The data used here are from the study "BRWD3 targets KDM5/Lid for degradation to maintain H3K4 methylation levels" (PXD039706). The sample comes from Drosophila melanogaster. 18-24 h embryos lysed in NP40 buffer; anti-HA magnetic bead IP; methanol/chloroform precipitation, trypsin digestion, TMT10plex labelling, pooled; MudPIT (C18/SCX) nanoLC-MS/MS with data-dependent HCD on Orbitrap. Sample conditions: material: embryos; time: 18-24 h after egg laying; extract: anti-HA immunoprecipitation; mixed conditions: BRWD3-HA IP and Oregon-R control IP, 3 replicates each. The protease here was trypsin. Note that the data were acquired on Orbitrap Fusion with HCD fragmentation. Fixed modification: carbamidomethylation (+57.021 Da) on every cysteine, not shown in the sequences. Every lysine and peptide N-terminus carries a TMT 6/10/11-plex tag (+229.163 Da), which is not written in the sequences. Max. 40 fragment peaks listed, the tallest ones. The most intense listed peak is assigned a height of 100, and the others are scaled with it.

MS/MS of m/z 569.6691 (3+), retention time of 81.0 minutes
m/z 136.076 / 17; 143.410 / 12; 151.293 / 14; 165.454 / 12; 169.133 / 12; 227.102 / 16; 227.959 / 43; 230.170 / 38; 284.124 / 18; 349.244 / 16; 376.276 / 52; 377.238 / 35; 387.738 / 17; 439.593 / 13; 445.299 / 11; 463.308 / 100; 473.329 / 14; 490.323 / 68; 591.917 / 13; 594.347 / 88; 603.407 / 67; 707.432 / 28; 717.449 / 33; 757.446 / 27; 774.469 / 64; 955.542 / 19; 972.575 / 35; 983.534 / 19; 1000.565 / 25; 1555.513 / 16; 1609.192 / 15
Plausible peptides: {"FLINGPEIMSK": "confident, 99%"}
Chemical formula: C73[13C]8H133N15[15N]2O20S | Mass error: +0.7 ppm | Bonds covered: 9 of 10 | Measured neutral mass: 1705.985 Da | Cleavage: one end was not made by the enzyme | Order not shown by the fragments: P6-E7
Matched peaks:
463.308 y2
594.347 y3
490.323 b2
603.407 b3
774.469 b5
376.276 y1
230.170 whole tag
377.238 b1
972.575 a7
717.449 b4
707.432 y4
757.446 b5-NH3
1000.565 b7
983.534 b7-NH3
284.124 int. GPE
349.244 a1
227.102 int. PE
445.299 y2-H2O